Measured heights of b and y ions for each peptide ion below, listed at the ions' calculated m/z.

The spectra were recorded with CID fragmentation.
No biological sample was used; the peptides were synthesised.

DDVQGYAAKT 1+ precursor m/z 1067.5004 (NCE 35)
390.23:9 = y4, 458.19:2 = b4, 515.21:6 = b5, 553.30:5 = y5, 610.32:16 = y6
678.27:18 = b6, 738.38:7 = y7, 749.31:34 = b7, 820.35:50 = b8, 837.45:100 = y8
948.44:12 = b9, 952.47:32 = y9

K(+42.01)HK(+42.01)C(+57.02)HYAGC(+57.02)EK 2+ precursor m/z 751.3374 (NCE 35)
276.16:3 = y2, 308.17:70 = b2, 432.69:1 = y7 2+, 436.19:10 = y3, 469.72:4 = b6 2+
478.28:34 = b3, 493.21:42 = y4, 505.24:8 = b7 2+, 533.75:5 = b8 2+, 564.24:47 = y5
597.76:11 = y9 2+, 613.76:20 = b9 2+, 638.31:21 = b4, 666.28:75 = y10 2+, 678.28:78 = b10 2+
727.31:44 = y6, 775.37:25 = b5, 864.37:33 = y7, 938.43:46 = b6, 1009.47:52 = b7
1024.40:68 = y8, 1066.49:21 = b8, 1194.50:100 = y9, 1226.52:13 = b9, 1355.56:6 = b10

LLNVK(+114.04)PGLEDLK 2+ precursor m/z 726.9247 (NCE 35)
227.18:2 = b2, 260.20:3 = y2, 341.22:9 = b3, 375.22:2 = y3, 440.29:9 = b4
504.27:3 = y4, 507.28:6 = y8 2+, 556.82:4 = y9 2+, 597.33:1 = b10 2+, 613.84:34 = y10 2+
617.35:1 = y5, 653.87:2 = b11 2+, 670.38:23 = y11 2+, 674.37:4 = y6, 682.42:51 = b5
771.42:100 = y7, 779.48:1 = b6, 949.58:3 = b8, 1013.56:27 = y8, 1078.63:2 = b9
1112.63:7 = y9, 1193.65:5 = b10, 1226.67:4 = y10, 1306.74:3 = b11

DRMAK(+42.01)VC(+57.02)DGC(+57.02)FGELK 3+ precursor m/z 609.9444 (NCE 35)
195.12:1 = y3 2+, 260.20:24 = y2, 272.14:4 = b2, 322.66:49 = b5 2+, 372.20:69 = b6 2+
377.18:6 = y6 2+, 389.24:9 = y3, 403.18:23 = b3, 405.69:9 = y7 2+, 446.26:40 = y4
452.21:80 = b7 2+, 463.21:24 = y8 2+, 474.21:17 = b4, 509.73:47 = b8 2+, 538.24:20 = b9 2+
543.22:100 = y9 2+, 592.76:56 = y10 2+, 593.33:64 = y5, 618.25:3 = b10 2+, 644.32:80 = b5
677.81:24 = y11 2+, 691.79:30 = b11 2+, 713.33:8 = y12 2+, 720.30:15 = b12 2+, 743.39:93 = b6
753.36:19 = y6, 778.85:11 = y13 2+, 784.82:82 = b13 2+, 810.38:58 = y7, 841.36:72 = b14 2+
903.42:16 = b7, 925.41:90 = y8, 1018.44:10 = b8, 1075.47:5 = b9, 1085.44:64 = y9
1184.51:15 = y10

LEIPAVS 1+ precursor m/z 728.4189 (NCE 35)
356.22:2 = b3, 373.21:100 = y4, 453.27:1 = b4, 486.29:12 = y5, 524.31:8 = b5
615.33:2 = y6

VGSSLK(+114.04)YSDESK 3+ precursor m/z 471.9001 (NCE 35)
147.11:2 = y1, 157.10:6 = b2, 234.14:10 = y2, 239.61:4 = y4 2+, 244.13:3 = b3
283.13:5 = y5 2+, 331.16:3 = b4, 343.70:11 = b6 2+, 363.19:6 = y3, 364.66:16 = y6 2+
425.23:9 = b7 2+, 444.25:21 = b5, 478.21:9 = y4, 485.73:34 = y7 2+, 526.26:2 = b9 2+
542.27:11 = y8 2+, 565.25:43 = y5, 585.79:18 = y9 2+, 590.78:4 = b10 2+, 629.30:63 = y10 2+
634.29:4 = b11 2+, 657.81:100 = y11 2+, 686.38:8 = b6, 728.31:57 = y6, 849.45:2 = b7

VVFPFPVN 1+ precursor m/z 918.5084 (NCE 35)
329.18:24 = y3, 346.21:1 = b3, 443.27:2 = b4, 476.25:3 = y4, 573.30:100 = y5
590.33:19 = b5, 687.39:4 = b6, 720.37:59 = y6, 786.45:34 = b7

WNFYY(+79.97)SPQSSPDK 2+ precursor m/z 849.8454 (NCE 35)
262.14:2 = y2, 301.13:27 = b2, 359.19:26 = y3, 446.22:15 = y4, 448.20:28 = b3
533.26:22 = y5, 611.26:10 = b4, 626.25:4 = y10 2+, 661.32:5 = y6, 699.78:68 = y11 2+
756.81:7 = y12 2+, 758.37:40 = y7, 845.40:1 = y8, 854.29:1 = b5, 941.32:10 = b6
1088.43:100 = y9, 1166.43:13 = b8, 1251.49:96 = y10, 1253.47:10 = b9, 1340.50:12 = b10
1398.56:75 = y11, 1437.55:1 = b11, 1512.60:3 = y12, 1552.58:3 = b12

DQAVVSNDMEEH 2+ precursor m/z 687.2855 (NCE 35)
244.09:17 = b2, 285.12:1 = y2, 315.13:33 = b3, 387.64:2 = y6 2+, 414.20:41 = b4
513.27:24 = b5, 545.20:3 = y4, 565.74:3 = y10 2+, 600.30:6 = b6, 629.77:5 = y11 2+
660.23:7 = y5, 714.34:1 = b7, 774.27:13 = y6, 829.37:2 = b8, 861.30:63 = y7
960.41:100 = b9, 1059.44:18 = y9, 1089.45:2 = b10, 1130.48:16 = y10, 1218.49:2 = b11

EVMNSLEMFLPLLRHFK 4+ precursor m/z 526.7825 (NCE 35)
271.84:2 = y6 3+, 304.19:1 = y7 3+, 341.89:8 = y8 3+, 390.91:8 = y9 3+, 434.59:30 = y10 3+
455.78:23 = y7 2+, 474.20:1 = b4, 477.60:14 = y11 3+, 512.33:22 = y8 2+, 515.30:3 = y12 3+
544.31:5 = y13 3+, 561.23:12 = b5, 582.32:30 = y14 3+, 585.86:36 = y9 2+, 587.34:3 = y4
626.00:19 = y15 3+, 651.38:63 = y10 2+, 653.34:1 = b16 3+, 674.32:5 = b6, 715.90:100 = y11 2+
803.36:7 = b7

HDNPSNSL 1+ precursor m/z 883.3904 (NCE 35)
253.09:3 = b2, 333.18:4 = y3, 367.14:58 = b3, 420.21:3 = y4, 464.19:8 = b4
517.26:100 = y5, 551.22:7 = b5, 631.30:78 = y6, 665.26:78 = b6, 746.33:5 = y7
752.30:65 = b7